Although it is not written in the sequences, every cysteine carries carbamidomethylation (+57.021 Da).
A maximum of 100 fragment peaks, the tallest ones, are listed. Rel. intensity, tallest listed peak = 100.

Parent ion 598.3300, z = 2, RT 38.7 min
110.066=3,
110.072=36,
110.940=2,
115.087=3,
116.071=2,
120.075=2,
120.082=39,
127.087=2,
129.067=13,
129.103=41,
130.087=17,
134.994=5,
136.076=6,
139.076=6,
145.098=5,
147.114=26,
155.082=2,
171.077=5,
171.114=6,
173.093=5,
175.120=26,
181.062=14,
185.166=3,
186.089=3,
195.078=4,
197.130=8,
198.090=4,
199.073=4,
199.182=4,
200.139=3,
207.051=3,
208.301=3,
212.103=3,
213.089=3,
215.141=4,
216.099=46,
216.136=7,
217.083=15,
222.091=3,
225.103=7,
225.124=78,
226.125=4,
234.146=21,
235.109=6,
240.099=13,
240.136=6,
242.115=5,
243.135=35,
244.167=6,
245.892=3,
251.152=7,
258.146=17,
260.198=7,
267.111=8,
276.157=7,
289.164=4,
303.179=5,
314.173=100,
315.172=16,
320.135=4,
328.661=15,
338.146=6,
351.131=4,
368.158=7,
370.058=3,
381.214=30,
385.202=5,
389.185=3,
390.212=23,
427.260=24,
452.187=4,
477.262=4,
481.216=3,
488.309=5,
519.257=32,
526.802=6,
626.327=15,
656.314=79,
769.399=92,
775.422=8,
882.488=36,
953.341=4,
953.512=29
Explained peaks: y1 +R at 175.120, y2 +Q at 303.179, y3 +S at 390.212, y4 +E at 519.257, y5 +H at 656.314, y5^2 at 328.661, y6 +L at 769.399, y6^2 at 385.202, y7 +I at 882.488, y8^2 +A at 477.262, y9^2 +V at 526.802, b2 +(ac)-TV at 243.135, b3 +A at 314.173, b4 +I at 427.260, b2-18 at 225.124, a1 at 116.071, a2 at 215.141, VA internal at 171.114, SQ-18 internal at 198.090, ES-18 internal at 199.073, SQ internal at 216.099, ES internal at 217.083, LH internal at 251.152, HE internal at 267.111, immonium H at 110.072
What it could be:
- (ac)-TVAILHESQR (confidence 99%)
Chemical formula: C51H86N16O17; Theoretical neutral mass: 1194.6357 Da; Precursor mass error: +8.2 ppm; Matched intensity: 58%; Bonds covered: 9 of 9; Measured neutral mass: 1194.645 Da; Residues the ladder does not order: none

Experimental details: The origin of the sample is Homo sapiens. Digest: trypsin. Fragmentation technique: HCD.